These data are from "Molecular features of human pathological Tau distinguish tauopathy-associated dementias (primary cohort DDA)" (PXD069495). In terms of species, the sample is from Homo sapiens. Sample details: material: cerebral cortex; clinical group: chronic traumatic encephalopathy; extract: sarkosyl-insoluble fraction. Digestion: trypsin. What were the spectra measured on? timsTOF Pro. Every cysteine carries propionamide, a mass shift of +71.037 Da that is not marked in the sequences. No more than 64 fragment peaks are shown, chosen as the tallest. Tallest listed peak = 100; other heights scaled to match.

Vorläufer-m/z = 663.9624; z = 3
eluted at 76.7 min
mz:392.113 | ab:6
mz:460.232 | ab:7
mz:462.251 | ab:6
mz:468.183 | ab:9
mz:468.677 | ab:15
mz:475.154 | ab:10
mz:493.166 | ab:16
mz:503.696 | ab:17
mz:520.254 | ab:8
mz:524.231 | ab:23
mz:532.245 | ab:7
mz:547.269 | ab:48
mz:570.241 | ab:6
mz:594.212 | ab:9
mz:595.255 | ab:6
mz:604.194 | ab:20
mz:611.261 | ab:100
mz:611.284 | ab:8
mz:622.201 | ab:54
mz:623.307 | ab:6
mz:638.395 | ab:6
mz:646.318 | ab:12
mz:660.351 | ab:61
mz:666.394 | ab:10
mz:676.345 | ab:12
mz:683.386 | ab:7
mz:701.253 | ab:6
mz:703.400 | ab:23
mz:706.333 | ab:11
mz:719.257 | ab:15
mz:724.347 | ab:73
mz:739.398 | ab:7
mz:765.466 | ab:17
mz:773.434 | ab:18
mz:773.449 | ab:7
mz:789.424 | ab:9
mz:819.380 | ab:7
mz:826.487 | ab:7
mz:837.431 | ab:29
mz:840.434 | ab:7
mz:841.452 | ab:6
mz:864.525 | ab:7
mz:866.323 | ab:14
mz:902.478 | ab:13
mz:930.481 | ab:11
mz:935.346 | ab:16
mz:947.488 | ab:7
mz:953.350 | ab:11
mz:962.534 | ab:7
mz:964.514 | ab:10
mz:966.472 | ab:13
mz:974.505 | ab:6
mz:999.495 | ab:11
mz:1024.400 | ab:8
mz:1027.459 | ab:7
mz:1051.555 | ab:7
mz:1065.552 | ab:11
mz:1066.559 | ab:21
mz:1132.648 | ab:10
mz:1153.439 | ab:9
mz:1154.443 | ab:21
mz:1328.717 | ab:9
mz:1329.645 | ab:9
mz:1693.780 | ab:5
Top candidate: M[+15.9949]EDTEPFSAELLSAM[+15.9949]MR [toss-up] or M[+15.9949]EDTEPFSAELLSAMM[+15.9949]R [toss-up]
The doubt is over which residue is modified.
Precursor neutral mass: 1988.865 Da
Fragment assignments (best match): 392.113 is b3, 460.232 is y4-CH4SO, 475.154 is b4-H2O, 493.166 is b4, 524.231 is y4, 547.269 is y5-CH4SO, 604.194 is b5-H2O, 611.261 is y5, 622.201 is b5, 660.351 is y6-CH4SO, 701.253 is b6-H2O, 706.333 is y6-H2O, 719.257 is b6, 724.347 is y6, 773.434 is y7-CH4SO, 837.431 is y7, 866.323 is b7, 902.478 is y8-CH4SO, 935.346 is b8-H2O, 953.350 is b8, 966.472 is y8, 1024.400 is b9, 1153.439 is b10